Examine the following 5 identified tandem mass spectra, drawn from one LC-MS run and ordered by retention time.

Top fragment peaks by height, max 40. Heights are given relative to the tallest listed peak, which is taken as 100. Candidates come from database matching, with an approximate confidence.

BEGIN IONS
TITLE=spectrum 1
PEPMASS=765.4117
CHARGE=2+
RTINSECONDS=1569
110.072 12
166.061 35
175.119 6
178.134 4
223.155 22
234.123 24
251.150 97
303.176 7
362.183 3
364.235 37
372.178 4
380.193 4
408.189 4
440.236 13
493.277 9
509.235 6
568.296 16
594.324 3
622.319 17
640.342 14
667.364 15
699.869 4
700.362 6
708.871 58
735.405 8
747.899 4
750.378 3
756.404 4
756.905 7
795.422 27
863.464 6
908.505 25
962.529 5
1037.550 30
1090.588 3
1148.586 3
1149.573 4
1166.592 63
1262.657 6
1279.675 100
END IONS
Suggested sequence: IHLEEIQVQHQR
How sure: secure
Other possibilities: none found
Error: -1.4 ppm | Observed mass: 1528.809 Da | Stretches of unproven order: none
Fragment annotation: 175.119 y1; 303.176 y2; 440.236 y3; 568.296 y4; 667.364 y5; 795.422 y6; 908.505 y7; 1037.550 y8; 1166.592 y9; 1279.675 y10; 640.342 y10(2+); 708.871 y11(2+); 251.150 b2; 364.235 b3; 493.277 b4; 622.319 b5; 735.405 b6; 863.464 b7; 962.529 b8; 1090.588 b9; 1148.586 y9-18; 1149.573 y9-17; 1262.657 y10-17; 699.869 y11-18(2+); 700.362 y11-17(2+); 223.155 a2; 594.324 a5; 756.404 precursor-18(2+); 756.905 precursor-17(2+); 362.183 internal HLE-18; 372.178 internal LEE; 380.193 internal HLE; 509.235 internal HLEE; 110.072 immonium H

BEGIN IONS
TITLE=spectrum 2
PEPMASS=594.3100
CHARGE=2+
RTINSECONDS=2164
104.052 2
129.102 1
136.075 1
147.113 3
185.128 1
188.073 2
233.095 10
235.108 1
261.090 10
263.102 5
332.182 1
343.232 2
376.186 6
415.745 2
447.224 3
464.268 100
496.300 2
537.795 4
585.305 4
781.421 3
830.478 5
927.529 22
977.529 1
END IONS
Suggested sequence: MEPPNLYPVK
How sure: probable
Other possibilities: none found
Error: -0.2 ppm | Observed mass: 1186.605 Da | Stretches of unproven order: M1-E2, P4-Y7, P8-V9
Fragment annotation: 147.113 y1; 343.232 y3; 830.478 y7; 415.745 y7(2+); 927.529 y8; 464.268 y8(2+); 261.090 b2; 129.102 y1-18; 233.095 a2; 585.305 precursor-18(2+); 104.052 immonium M; 136.075 immonium Y

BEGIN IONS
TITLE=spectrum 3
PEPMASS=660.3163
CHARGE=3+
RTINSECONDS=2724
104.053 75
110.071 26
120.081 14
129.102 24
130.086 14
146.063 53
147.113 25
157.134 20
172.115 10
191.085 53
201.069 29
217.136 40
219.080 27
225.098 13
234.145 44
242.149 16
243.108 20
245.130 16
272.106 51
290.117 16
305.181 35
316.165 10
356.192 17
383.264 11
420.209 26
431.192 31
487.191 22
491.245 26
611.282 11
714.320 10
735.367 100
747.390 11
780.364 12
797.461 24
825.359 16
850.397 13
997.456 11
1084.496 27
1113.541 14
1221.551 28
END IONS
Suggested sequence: MSAIQNLHSFDPFADASK
How sure: secure
Other possibilities: none found
Error: +0.8 ppm | Observed mass: 1977.927 Da | Stretches of unproven order: M1-S2, I4-L7, P12-F13
Fragment annotation: 147.113 y1; 234.145 y2; 305.181 y3; 420.209 y4; 491.245 y5; 735.367 y7; 850.397 y8; 997.456 y9; 1084.496 y10; 1221.551 y11; 611.282 y11(2+); 219.080 b2; 290.117 b3; 780.364 b14(2+); 129.102 y1-18; 130.086 y1-17; 201.069 b2-18; 272.106 b3-18; 191.085 a2; 225.098 internal HS; 242.149 internal IQ; 243.108 internal QN; 245.130 internal PF; 316.165 internal PFA; 356.192 internal IQN; 431.192 internal DPFA; 487.191 internal HSFD; 104.053 immonium M; 110.071 immonium H; 120.081 immonium F

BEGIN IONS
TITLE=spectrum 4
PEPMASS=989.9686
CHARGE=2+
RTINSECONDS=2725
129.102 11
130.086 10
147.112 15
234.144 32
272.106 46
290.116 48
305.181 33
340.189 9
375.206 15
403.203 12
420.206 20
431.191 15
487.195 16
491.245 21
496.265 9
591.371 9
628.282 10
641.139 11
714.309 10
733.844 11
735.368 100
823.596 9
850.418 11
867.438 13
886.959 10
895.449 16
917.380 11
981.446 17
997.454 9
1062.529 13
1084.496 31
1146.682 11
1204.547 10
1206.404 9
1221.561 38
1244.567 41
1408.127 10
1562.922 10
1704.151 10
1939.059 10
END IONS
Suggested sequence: MSAIQNLHSFDPFADASK
How sure: secure
Other possibilities: none found
Error: -1.4 ppm | Observed mass: 1977.923 Da | Stretches of unproven order: M1-A3, Q5-L7, F10-D11, P12-F13
Fragment annotation: 147.112 y1; 234.144 y2; 305.181 y3; 420.206 y4; 491.245 y5; 735.368 y7; 997.454 y9; 1084.496 y10; 1221.561 y11; 290.116 b3; 403.203 b4; 895.449 b8; 1244.567 b11; 129.102 y1-18; 130.086 y1-17; 1204.547 y11-17; 272.106 b3-18; 628.282 b6-17; 375.206 a4; 981.446 precursor-17(2+); 431.191 internal DPFA; 487.195 internal HSFD

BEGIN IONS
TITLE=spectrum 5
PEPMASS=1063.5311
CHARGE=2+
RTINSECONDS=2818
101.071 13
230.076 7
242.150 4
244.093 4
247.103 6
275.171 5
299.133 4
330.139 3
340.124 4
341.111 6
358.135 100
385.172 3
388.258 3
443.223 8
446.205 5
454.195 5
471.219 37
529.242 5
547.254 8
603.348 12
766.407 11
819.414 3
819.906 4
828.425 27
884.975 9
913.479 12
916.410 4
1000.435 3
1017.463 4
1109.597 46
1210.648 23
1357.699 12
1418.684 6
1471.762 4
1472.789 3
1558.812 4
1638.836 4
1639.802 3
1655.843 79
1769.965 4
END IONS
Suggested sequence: NDQLPSNFTPVFYSQLQK
How sure: secure
Other possibilities: none found
Error: -0.2 ppm | Observed mass: 2125.048 Da | Stretches of unproven order: N1-D2, P5-S6, P10-V11, S14-Q15, Q17-K18
Fragment annotation: 275.171 y2; 388.258 y3; 603.348 y5; 766.407 y6; 913.479 y7; 1109.597 y9; 1210.648 y10; 1357.699 y11; 1471.762 y12; 1655.843 y14; 828.425 y14(2+); 884.975 y15(2+); 230.076 b2; 358.135 b3; 471.219 b4; 916.410 b8; 1017.463 b9; 1638.836 y14-17; 819.414 y14-18(2+); 819.906 y14-17(2+); 340.124 b3-18; 341.111 b3-17; 454.195 b4-17; 1000.435 b9-17; 330.139 a3; 443.223 a4; 242.150 internal QL; 244.093 internal DQ; 299.133 internal PSN; 446.205 internal PSNF; 547.254 internal PSNFT; 101.071 immonium Q

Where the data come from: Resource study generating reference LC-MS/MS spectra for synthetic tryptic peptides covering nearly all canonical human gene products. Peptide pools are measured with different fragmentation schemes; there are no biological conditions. Conditions of this sample: run type: standard. The method of fragmentation was HCD. These are synthetic peptides, not a digest.